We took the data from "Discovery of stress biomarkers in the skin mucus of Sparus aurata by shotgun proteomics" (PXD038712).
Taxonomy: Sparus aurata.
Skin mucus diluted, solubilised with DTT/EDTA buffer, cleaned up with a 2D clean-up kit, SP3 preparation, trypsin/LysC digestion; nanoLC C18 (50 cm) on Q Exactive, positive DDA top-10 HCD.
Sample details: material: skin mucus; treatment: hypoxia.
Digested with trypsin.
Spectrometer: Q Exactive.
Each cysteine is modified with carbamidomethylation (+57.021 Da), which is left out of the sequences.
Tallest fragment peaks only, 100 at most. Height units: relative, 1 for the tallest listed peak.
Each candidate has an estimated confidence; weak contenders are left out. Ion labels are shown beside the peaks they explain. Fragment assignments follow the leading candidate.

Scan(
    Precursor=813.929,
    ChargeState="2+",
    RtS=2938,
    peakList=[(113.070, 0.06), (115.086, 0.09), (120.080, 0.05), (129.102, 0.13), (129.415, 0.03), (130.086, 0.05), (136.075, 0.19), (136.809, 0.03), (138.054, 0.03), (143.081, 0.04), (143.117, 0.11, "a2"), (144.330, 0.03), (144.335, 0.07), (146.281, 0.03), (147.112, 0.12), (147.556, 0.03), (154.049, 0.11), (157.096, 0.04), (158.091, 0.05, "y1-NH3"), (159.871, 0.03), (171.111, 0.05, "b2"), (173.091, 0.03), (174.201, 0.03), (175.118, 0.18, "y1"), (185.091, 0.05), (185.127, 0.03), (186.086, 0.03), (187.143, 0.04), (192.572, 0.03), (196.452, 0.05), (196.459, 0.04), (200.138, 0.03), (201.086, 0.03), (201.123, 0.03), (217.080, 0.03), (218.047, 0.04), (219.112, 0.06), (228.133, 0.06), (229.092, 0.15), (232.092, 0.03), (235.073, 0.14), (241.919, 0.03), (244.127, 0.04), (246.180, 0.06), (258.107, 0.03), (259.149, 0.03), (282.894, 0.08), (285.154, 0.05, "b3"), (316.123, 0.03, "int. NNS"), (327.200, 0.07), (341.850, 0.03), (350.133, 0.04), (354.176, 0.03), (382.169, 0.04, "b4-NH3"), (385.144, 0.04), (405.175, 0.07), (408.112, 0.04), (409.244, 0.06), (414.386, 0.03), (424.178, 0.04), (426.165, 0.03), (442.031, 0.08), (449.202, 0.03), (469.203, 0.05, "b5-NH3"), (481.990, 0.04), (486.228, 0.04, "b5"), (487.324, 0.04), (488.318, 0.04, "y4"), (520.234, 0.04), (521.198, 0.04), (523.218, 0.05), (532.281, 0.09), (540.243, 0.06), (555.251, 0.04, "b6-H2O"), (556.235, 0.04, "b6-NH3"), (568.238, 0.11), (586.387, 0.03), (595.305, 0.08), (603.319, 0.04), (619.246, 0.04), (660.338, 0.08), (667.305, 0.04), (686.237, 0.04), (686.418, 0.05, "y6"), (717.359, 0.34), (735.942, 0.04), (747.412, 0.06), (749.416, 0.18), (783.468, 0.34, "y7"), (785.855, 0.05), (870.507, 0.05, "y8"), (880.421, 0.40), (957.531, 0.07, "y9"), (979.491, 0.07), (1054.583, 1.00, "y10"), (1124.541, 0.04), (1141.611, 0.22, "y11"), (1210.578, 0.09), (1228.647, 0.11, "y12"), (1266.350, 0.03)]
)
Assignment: GINNSSPSSPPTTVIR, 0.99
Modifications: none
Elemental formula: C68H115N21O25
Matched intensity: 34%
Bond coverage: 11 of 15
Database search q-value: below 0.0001
Protein match: Mitochondrial antiviral-signaling protein (mavs, A0A671WAG9)
Protein positions: 99-114
Observed mass: 1625.843 Da